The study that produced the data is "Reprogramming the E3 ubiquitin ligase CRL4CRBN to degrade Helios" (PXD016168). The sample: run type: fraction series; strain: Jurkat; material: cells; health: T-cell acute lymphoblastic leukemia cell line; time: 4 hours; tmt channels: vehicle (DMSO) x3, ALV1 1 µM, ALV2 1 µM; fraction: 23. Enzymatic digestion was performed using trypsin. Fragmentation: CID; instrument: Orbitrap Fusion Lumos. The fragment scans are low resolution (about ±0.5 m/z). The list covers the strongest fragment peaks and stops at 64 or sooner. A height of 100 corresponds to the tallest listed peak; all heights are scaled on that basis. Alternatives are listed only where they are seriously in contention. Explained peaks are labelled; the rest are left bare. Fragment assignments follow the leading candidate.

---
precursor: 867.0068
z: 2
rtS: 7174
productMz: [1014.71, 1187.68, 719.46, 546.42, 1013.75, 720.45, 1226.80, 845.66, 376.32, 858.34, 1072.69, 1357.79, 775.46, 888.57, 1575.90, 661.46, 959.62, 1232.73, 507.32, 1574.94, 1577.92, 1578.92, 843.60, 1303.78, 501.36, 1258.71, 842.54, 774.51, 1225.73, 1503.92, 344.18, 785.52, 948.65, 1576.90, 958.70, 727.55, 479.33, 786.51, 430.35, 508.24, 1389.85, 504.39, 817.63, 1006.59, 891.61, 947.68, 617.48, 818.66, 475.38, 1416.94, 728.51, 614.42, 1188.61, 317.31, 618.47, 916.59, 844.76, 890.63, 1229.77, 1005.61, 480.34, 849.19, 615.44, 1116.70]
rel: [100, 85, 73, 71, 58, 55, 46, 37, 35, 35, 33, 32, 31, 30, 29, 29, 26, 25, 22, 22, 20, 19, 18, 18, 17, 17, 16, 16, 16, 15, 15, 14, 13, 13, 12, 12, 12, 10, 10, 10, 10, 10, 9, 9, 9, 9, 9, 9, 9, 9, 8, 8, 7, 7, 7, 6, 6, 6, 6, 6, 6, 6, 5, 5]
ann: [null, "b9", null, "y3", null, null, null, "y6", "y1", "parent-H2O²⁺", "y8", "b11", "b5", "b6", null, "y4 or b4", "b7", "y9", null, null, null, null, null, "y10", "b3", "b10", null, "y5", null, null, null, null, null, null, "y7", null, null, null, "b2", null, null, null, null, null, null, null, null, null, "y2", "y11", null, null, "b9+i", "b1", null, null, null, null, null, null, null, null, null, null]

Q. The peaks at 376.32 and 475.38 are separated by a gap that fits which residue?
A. The gap is 99.06, which matches valine (V), residue mass 99.07.

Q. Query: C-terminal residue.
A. Lysine (K).

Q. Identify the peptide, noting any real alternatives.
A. {"[+229.1629]-SLAC[+57.0215]NIALDAVK[+229.1629]": "99%"}